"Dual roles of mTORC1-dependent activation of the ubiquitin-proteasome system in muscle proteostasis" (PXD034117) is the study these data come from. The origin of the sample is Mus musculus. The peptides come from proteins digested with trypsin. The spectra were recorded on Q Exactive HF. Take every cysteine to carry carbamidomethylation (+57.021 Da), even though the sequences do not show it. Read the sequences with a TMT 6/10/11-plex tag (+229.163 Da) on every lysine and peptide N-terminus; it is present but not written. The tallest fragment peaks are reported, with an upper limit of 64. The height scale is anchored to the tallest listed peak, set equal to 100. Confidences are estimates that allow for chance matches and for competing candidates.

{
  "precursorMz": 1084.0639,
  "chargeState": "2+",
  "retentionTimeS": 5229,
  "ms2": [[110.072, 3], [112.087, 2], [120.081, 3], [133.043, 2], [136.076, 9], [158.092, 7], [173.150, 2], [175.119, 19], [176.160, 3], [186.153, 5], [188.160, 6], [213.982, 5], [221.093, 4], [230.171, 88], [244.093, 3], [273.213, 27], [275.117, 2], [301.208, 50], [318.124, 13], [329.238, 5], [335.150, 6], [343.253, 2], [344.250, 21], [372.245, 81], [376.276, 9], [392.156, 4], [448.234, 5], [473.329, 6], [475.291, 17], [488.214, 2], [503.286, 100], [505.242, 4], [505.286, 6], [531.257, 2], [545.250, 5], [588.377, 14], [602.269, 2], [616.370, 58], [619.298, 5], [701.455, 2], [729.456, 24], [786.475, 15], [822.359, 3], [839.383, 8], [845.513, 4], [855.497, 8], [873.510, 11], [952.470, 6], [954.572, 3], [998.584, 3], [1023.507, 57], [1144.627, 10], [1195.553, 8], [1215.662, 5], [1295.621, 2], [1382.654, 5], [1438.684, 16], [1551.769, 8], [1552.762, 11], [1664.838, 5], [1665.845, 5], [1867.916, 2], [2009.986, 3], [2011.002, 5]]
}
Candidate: AAMLLGSVGDALGYGNICR
Est. probability: 0.99
Modifications: only the fixed ones; Formula: C90[13C]4H156N25[15N]O28S2; Mass error: +0.2 ppm; Intensity explained: 90%; Bond coverage: 15 of 18; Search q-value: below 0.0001; Protein match: Inactive ADP-ribosyltransferase ARH2 (Adprhl1, Q8BGK2); Protein positions: 6-24; Taxon: Mus musculus; Order not fixed by the main ion series: G9-D10, G13-Y14, G15-N16
Peak labels:
175.119: y(1)
335.150: y(2)
448.234: y(3)
619.298: y(5)
839.383: y(7)
952.470: y(8)
1023.507: y(9)
1195.553: y(11)
1438.684: y(14)
1551.769: y(15)
1664.838: y(16)
301.208: b(1)
372.245: b(2)
503.286: b(3)
616.370: b(4)
729.456: b(5)
786.475: b(6)
873.510: b(7)
1144.627: b(10)
1215.662: b(11)
158.092: y(1)-NH3
318.124: y(2)-NH3
545.250: y(4)-NH3
602.269: y(5)-NH3
822.359: y(7)-NH3
855.497: b(7)-H2O
954.572: b(8)-H2O
273.213: a(1)
344.250: a(2)
475.291: a(3)
588.377: a(4)
701.455: a(5)
845.513: a(7)
221.093: internal GY
244.093: internal GDA
392.156: internal GYGN
112.087: immonium R-NH3
133.043: immonium C(cam)
136.076: immonium Y
230.171: whole tag
1552.762: y(15) M+1
1665.845: y(16) M+1